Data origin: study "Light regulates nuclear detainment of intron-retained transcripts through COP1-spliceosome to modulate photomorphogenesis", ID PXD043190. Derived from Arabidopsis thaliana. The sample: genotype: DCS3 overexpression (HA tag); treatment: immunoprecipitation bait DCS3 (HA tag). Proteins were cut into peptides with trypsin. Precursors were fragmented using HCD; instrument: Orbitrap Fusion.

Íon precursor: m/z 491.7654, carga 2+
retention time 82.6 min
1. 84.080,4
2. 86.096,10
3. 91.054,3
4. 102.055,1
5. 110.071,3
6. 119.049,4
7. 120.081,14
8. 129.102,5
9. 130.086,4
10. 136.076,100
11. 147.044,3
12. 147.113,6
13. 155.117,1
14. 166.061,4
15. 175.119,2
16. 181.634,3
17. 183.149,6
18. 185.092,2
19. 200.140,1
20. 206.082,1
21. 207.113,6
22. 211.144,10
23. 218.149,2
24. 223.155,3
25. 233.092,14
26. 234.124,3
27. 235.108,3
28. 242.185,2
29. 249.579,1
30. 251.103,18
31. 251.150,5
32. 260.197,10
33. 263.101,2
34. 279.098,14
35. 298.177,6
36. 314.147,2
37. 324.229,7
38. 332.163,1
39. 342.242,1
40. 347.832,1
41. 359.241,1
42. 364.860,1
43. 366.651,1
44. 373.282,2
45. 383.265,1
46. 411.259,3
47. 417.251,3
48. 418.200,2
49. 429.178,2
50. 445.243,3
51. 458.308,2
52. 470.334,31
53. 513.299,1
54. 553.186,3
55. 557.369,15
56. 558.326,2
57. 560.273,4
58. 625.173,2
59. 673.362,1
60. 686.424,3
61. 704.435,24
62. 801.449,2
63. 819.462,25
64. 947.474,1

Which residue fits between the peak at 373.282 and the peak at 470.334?
The spacing comes out at 97.052. That corresponds to proline (P), residue mass 97.053.

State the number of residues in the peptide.
It has 8 residues.

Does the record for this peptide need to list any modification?
No.

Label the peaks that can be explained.
147.113 (y1), 260.197 (y2), 373.282 (y3), 470.334 (y4), 557.369 (y5), 704.435 (y6), 819.462 (y7), 279.098 (b2), 129.102 (y1-H2O), 130.086 (y1-NH3), 242.185 (y2-H2O), 686.424 (y6-H2O), 801.449 (y7-H2O), 251.103 (a2), 183.149 (internal PL-CO), 185.092 (internal SP), 207.113 (internal FS-CO), 211.144 (internal PL), 235.108 (internal FS), 263.101 (internal DF), 298.177 (internal SPL), 324.229 (internal PLL), 332.163 (internal FSP), 411.259 (internal SPLL), 445.243 (internal FSPL), 84.080 (K-NH3 immonium), 86.096 (L/I immonium), 120.081 (F immonium), 136.076 (Y immonium)

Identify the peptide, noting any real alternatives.
YDFSPLLK (99%)

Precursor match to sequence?
Compared with the calculated m/z (491.7658), the error amounts to -0.9 ppm.

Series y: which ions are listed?
y1, y2, y3, y4, y5, y6 and y7.

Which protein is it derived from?
Pentatricopeptide repeat-containing protein At5g42310, chloroplastic (CRP1, Q8L844), residues 82 to 89 (shared; other genes: 3).

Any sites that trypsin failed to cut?
It has none.